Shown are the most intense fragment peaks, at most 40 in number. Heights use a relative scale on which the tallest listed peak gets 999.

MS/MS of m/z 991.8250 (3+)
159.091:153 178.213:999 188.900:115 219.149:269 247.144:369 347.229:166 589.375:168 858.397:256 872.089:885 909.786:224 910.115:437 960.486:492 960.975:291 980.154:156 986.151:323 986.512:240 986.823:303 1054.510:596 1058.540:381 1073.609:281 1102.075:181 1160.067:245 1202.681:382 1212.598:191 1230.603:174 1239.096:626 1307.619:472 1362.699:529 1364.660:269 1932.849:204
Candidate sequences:
1. FVIHC(+57.02)NSPVWGADKC(+57.02)EELLEK(+114.04)TVK (99%)
Modifications: carbamidomethylation on C5, carbamidomethylation on C15 and a diglycine remnant of ubiquitin on K21
Elemental formula: C131H205N35O40S2
Calculated monoisotopic mass: 2972.4524 Da
Precursor error: +0.2 ppm
Share of listed intensity explained: 74%
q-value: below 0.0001
Protein: Core histone macro-H2A.1 (MACROH2A1, O75367)
Precursor neutral mass: 2972.453 Da
Order not shown by the fragments: F1-V2, C5-N6, P8-V9, W10-K14, E17-E20, V23-K24
Assignments:
m/z 159.091: imm. W
m/z 219.149: a2
m/z 247.144: b2
m/z 347.229: y3
m/z 589.375: y4
m/z 858.397: b7
m/z 872.089: y21(3+)
m/z 909.786: y22(3+)
m/z 910.115: y22(3+)+i
m/z 960.486: y15(2+)
m/z 986.151: p-17(3+)
m/z 1054.510: b9
m/z 1058.540: y17(2+)
m/z 1073.609: y8
m/z 1102.075: y18(2+)
m/z 1202.681: y9
m/z 1230.603: y20-17(2+)
m/z 1239.096: y20(2+)
m/z 1307.619: y21(2+)
m/z 1362.699: y10
m/z 1364.660: b22(2+)

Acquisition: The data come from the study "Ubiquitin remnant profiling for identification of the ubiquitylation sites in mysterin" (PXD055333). The analysed material came from Homo sapiens. The sample: strain: HEK293T; material: cells; genotype: mysterin RING finger and ATPase mutant (H4014N/K2426A/K2775A) overexpression; extract: K-ε-GG ubiquitin remnant peptide enrichment. Enzyme used for proteolysis: trypsin. The mass spectrometer used was Orbitrap Fusion Lumos, with HCD as the fragmentation method.